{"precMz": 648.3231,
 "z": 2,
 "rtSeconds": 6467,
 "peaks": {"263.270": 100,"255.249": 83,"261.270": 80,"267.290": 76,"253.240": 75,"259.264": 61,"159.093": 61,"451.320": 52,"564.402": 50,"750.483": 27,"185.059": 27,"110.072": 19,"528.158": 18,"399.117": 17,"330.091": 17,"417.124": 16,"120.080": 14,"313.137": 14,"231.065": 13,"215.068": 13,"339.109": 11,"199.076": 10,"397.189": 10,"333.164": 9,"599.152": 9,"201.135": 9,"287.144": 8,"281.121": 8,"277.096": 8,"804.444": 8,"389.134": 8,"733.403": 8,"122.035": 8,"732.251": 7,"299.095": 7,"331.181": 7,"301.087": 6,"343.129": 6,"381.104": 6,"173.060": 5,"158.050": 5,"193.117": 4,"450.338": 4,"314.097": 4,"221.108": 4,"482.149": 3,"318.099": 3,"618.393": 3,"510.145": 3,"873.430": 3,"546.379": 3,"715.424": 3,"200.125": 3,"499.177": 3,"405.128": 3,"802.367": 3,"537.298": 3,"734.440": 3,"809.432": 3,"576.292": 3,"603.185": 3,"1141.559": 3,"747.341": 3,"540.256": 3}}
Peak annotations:
  451.320 y1
  564.402 y2
  750.483 y3
  215.068 b2
  330.091 b3
  417.124 b4
  732.251 b6
  399.117 b4-H2O
  528.158 b5-H2O
  159.093 imm. W
Call: [Acetyl]-GDDSEWLK[TMTpro]
Confidence in the match: 99%
Calculated monoisotopic mass: 1294.6366 Da | Explained intensity: 26% | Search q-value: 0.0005 | Source protein: Cytoskeleton-associated protein 5 (Ckap5, A0A8C2M2M6) | Protein's organism: Cricetulus griseus | Observed mass: 1294.632 Da | Order not shown by the fragments: G1-D2

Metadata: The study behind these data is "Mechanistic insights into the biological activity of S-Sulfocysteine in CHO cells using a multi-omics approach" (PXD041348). Taxonomy: Cricetulus griseus. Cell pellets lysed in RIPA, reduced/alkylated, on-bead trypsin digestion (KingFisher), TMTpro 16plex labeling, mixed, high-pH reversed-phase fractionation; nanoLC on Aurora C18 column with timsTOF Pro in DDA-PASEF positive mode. Recorded for this sample: run type: fraction series; strain: CHO-K1 GS; material: cells; extract: tryptic peptides, high pH reversed-phase fraction; fraction: fraction 1. Cleaved with trypsin. Acquisition instrument: timsTOF Pro.